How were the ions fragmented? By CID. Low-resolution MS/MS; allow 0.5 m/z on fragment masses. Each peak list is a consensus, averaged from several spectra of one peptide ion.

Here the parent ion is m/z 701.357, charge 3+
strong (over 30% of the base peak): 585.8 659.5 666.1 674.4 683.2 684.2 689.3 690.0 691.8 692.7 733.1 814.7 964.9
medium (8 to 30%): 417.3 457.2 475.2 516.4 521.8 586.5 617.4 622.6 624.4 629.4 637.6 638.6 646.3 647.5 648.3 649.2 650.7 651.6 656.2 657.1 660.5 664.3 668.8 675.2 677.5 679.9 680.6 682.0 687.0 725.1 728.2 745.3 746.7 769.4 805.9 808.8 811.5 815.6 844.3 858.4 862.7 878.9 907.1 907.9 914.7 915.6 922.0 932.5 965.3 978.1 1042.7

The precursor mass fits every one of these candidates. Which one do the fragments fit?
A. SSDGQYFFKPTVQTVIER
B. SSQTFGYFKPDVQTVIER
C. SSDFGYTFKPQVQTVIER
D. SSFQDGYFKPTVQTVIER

A, peptide SSDGQYFFKPTVQTVIER.

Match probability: 99%
Annotation: 417.3 (y3) | 475.2 (b5) | 516.4 (y4) | 521.8 (y9(2+) or b9-H2O(2+)) | 585.8 (y10(2+)) | 617.4 (y5) | 659.5 (y11(2+)) | 733.1 (y12(2+)) | 814.7 (y13(2+)) | 878.9 (y14(2+)) | 907.1 (y15(2+)) | 932.5 (b8) | 964.9 (y16(2+) or b17(2+)) | 1042.7 (y9)